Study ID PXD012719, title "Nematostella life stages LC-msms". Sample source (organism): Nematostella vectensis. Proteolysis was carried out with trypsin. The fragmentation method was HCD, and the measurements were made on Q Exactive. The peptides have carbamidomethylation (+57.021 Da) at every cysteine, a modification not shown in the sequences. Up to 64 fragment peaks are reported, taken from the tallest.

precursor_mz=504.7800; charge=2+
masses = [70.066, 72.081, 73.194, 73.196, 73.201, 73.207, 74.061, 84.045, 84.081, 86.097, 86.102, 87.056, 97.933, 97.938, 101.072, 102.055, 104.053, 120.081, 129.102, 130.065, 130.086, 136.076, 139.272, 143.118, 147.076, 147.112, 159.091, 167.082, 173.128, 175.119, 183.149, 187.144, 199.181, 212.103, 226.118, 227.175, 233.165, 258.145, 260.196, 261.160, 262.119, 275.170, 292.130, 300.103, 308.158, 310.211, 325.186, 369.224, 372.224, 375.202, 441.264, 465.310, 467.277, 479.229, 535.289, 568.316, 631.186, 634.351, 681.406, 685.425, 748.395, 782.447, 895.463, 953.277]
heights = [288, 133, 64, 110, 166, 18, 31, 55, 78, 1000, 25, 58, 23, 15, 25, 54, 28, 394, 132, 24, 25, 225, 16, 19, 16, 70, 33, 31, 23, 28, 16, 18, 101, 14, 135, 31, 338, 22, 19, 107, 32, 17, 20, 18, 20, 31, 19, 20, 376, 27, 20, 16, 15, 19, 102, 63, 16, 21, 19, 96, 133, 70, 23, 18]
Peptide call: IFNVYPQK
Certainty: 99%
Next best: none
Chemical formula: C49H73N11O12
Monoisotopic mass: 1007.5440 Da
Precursor error: +1.4 ppm
Intensity explained: 73%
Cleavages seen: 7 of 7
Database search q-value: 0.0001
Protein's organism: Nematostella vectensis
Stretches of unproven order: none
Peak identities: {"Imm-P": 70.066, "Imm-V": 72.081, "Imm-Q-NH3": 84.045, "Imm-K-NH3": 84.081, "Imm-L/I": 86.097, "Imm-N": 87.056, "Imm-Q": 101.072, "Imm-F": 120.081, "y1-H2O": 129.102, "y1-NH3": 130.086, "Imm-Y": 136.076, "y1": 147.112, "internal-PQ": 226.118, "a2": 233.165, "y2-NH3": 258.145, "b2": 261.160, "internal-FN": 262.119, "y2": 275.170, "y3": 372.224, "b3": 375.202, "y4": 535.289, "y5": 634.351, "y6": 748.395, "y7": 895.463}